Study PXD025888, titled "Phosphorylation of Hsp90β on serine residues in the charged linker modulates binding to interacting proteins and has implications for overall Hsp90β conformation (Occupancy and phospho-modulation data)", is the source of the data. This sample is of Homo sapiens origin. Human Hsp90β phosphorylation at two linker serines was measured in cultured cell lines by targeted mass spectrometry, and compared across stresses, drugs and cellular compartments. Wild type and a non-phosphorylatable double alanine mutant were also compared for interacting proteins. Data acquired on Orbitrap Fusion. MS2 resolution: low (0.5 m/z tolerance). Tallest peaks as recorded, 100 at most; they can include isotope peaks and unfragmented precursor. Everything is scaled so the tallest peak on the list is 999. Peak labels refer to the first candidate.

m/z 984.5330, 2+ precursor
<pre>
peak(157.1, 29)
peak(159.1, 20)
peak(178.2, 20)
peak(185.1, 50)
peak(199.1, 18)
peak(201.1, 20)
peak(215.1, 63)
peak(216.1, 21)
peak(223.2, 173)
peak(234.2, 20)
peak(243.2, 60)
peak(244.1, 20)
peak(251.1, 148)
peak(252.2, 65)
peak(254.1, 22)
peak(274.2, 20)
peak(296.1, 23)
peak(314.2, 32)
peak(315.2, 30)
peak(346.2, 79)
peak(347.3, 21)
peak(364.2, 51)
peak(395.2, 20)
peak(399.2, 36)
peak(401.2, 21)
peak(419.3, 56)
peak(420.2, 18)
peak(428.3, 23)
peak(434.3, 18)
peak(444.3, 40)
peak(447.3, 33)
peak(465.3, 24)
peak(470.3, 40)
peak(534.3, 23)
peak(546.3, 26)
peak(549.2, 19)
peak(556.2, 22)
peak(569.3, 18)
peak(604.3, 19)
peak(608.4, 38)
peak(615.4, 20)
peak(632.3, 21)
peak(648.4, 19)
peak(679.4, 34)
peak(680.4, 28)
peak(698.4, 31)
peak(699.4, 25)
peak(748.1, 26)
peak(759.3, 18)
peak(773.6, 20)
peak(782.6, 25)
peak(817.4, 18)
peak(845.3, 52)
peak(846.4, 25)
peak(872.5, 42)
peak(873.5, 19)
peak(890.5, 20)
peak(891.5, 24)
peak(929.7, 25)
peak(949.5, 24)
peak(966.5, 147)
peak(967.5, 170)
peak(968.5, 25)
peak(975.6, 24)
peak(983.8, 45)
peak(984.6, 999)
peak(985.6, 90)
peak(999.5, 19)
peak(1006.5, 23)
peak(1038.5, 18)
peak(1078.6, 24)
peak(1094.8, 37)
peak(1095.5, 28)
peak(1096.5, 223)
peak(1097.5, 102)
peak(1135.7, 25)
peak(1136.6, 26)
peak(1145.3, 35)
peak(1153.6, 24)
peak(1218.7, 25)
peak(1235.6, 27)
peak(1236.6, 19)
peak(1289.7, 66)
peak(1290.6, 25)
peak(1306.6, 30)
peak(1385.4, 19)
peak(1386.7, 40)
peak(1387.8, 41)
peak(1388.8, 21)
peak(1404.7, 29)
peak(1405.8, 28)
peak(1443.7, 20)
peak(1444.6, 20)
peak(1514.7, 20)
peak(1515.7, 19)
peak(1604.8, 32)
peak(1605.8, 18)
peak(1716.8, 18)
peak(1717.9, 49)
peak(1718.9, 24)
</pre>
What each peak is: 252.2: y(2) | 399.2: y(3) | 615.4: y(5) | 999.5: y(8) | 1096.5: y(9) | 1289.7: y(11) | 1404.7: y(12) | 1604.8: y(14) | 1717.9: y(15) | 251.1: b(2) | 364.2: b(3) | 465.3: b(4) | 679.4: b(6) | 872.5: b(8) | 1716.8: b(15) | 1078.6: y(9)-H2O | 1386.7: y(12)-H2O | 346.2: b(3)-H2O | 447.3: b(4)-H2O | 546.3: b(5)-H2O | 223.2: a(2) | 1038.5: a(10) | 975.6: precursor-H2O²⁺ | 159.1: immonium W | 873.5: b(8)+i | 1097.5: y(9)+i | 1290.6: y(11)+i | 1405.8: y(12)+i | 1605.8: y(14)+i | 1718.9: y(15)+i
Suggested sequence: HIITVDGK[Label:13C(6)15N(2)]PPTWSEFPK[Label:13C(6)15N(2)]
Probability: 0.99
Close rivals: -
Modified residues: a heavy SILAC label on K8 and a heavy SILAC label on K17
Formula: C80[13C]12H138N18[15N]4O25
Bond coverage: 10 of 16
Precursor neutral mass: 1967.051 Da